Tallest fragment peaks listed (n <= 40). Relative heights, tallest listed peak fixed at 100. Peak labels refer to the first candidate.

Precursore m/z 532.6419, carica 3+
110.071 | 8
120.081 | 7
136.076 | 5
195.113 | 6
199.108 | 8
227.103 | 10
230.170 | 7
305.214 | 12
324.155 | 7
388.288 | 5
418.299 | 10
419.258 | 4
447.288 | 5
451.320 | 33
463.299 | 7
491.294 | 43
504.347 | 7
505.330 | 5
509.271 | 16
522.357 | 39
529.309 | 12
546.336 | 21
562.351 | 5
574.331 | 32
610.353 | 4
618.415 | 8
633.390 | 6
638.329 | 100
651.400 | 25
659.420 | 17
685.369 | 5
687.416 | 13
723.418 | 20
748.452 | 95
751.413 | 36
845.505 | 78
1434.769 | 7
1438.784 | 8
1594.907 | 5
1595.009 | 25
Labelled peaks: 195.11 [PP internal] | 199.11 [PE-CO internal] | 227.10 [PE internal] | 305.21 [intact tag] | 324.16 [PPE internal] | 451.32 [y1] | 463.30 [a1] | 491.29 [b1] | 504.35 [y2-H2O] | 505.33 [y2-NH3] | 522.36 [y2] | 574.33 [b2-CH4SO] | 633.39 [y3-H2O] | 638.33 [b2] | 651.40 [y3] | 687.42 [b3-CH4SO] | 723.42 [a3] | 748.45 [y4] | 751.41 [b3] | 845.51 [y5]
Candidate: (+304.21)-WM(+15.99)IPPEAK(+304.21)
How sure: high, 99%
PTMs: a TMTpro tag on the N-terminus, oxidation on M2 and a TMTpro tag on K8; Mass error: +0.0 ppm; Share of listed intensity explained: 76%; Protein: Isocitrate dehydrogenase [NAD] subunit alpha, mitochondrial (Idh3a, Q99NA5); Neutral mass: 1594.904 Da; Order not fixed by the main ion series: none

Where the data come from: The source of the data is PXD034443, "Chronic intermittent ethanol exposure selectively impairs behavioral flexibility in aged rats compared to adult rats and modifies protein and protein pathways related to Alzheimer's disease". The material is from Rattus norvegicus. Digest: trypsin. Acquisition was done on Q Exactive HF.